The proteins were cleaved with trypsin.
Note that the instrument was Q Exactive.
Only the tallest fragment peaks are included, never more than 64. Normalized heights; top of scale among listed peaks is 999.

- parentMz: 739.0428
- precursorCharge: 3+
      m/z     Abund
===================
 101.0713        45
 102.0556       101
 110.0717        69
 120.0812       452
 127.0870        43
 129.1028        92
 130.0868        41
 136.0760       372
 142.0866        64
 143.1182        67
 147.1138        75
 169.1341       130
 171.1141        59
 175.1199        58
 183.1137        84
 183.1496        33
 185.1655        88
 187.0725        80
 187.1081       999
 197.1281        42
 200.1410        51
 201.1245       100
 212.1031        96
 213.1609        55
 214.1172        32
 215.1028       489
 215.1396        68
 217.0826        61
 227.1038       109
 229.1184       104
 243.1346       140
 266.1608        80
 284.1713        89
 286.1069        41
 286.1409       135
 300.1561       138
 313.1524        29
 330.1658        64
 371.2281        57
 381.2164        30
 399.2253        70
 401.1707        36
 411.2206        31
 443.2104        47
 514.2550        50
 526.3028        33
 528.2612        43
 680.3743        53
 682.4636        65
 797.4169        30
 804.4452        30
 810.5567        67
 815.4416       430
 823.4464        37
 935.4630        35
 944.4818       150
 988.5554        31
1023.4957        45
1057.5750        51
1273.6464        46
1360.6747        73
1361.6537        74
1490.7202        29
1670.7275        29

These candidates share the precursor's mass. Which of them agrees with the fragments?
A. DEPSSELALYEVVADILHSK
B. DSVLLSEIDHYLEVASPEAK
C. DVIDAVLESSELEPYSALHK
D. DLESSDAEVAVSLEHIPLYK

(C)
Matching the b and y ions to the spectrum gives 1 for A, 1 for B, 10 for C and 2 for D.

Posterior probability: 0.99
Peak assignments:
147.1138: y1 +K
284.1713: y2 +H
815.4416: y7
944.4818: y8 +E
1057.5750: y9 +L
1273.6464: y11 +SE
1360.6747: y12 +S
215.1028: b2 +DV
443.2104: b4 +ID
514.2550: b5 +A
129.1028: y1-H2O
130.0868: y1-NH3
266.1608: y2-H2O
399.2253: y7-H2O++
935.4630: y17-H2O++
187.1081: a2
143.1182: internal AV-CO
171.1141: internal AV
185.1655: internal VI-CO
187.0725: internal DA
201.1245: internal ID-CO
213.1609: internal VI
215.1396: internal LE-CO
217.0826: internal ES
227.1038: internal EP
229.1184: internal ID
243.1346: internal LE
286.1409: internal DAV
300.1561: internal IDA
330.1658: internal LES
102.0556: Imm-E
110.0717: Imm-H
136.0760: Imm-Y